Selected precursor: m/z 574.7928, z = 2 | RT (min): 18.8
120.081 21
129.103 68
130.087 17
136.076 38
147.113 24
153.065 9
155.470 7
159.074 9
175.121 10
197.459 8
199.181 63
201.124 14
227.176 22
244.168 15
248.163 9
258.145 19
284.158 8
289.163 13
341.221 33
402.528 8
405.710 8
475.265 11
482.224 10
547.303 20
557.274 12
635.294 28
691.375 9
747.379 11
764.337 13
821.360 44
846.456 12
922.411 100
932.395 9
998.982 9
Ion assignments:
175.121 → y1
289.163 → y2
475.265 → y4
635.294 → y5
764.337 → y6
821.360 → y7
922.411 → y8
227.176 → b2
199.181 → a2
Top candidate: LLTGEC[Carbamidomethyl]SVNR
Reliability: 0.99
Monoisotopic mass: 1147.5656 Da | Intensity explained: 43% | Backbone bonds with an ion: 7 of 9 | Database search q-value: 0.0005 | Neutral mass: 1147.571 Da | Residues whose order the peaks leave open: S7-V8

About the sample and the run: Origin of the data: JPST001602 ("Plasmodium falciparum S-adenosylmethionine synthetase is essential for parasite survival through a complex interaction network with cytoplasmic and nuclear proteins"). Recorded for this sample: organism: Plasmodium falciparum; strain: NF54; extract: streptavidin pull-down of biotinylated proteins; method: nanoLC-MS/MS Orbitrap Exploris 480 DDA positive mode. The digesting enzyme was trypsin. Fragment ions were generated by HCD.